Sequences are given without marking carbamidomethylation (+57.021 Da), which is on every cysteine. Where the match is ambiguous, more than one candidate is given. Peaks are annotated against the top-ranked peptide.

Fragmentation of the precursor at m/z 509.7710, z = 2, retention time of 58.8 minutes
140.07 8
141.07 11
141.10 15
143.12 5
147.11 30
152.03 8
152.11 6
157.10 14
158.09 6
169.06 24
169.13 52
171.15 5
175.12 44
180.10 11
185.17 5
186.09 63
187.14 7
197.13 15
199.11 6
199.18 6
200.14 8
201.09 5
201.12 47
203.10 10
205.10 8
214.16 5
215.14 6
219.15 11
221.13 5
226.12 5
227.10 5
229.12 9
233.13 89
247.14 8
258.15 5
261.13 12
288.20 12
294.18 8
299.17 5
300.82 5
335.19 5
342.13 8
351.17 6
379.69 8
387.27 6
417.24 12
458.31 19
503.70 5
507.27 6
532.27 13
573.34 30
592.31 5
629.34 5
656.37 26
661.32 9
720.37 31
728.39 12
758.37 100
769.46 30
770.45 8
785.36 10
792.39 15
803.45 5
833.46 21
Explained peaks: 175.12 y1; 288.20 y2; 387.27 y3; 458.31 y4; 573.34 y5; 720.37 y6; 833.46 y7; 186.09 b2; 299.17 b3; 769.46 y7-64; 169.06 b2-17; 158.09 a2
ID: GQIM(ox)DAVIR
Probability: 99%
PTMs: oxidation on M4
Monoisotopic mass: 1017.5277 Da
Cleavages seen: 7 of 8
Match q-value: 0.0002
Precursor neutral mass: 1017.527 Da
Stretches of unproven order: G1-Q2
Likely interfering peptide: M(ox)IPEDLER, 2+, precursor 509.75. Ions: 261.13 b2; 417.24 y3; 532.27 y4; 661.32 y5; 758.37 y6

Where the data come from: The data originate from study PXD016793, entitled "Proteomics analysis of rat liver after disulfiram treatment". Source organism: Rattus norvegicus. Sample details: strain: Sprague-Dawley; material: liver; treatment: disulfiram; dose: 100 mg/kg body weight; medium: standard diet; time: 12 weeks. Peptides were produced with trypsin as the protease. Which instrument and fragmentation? Q Exactive and HCD.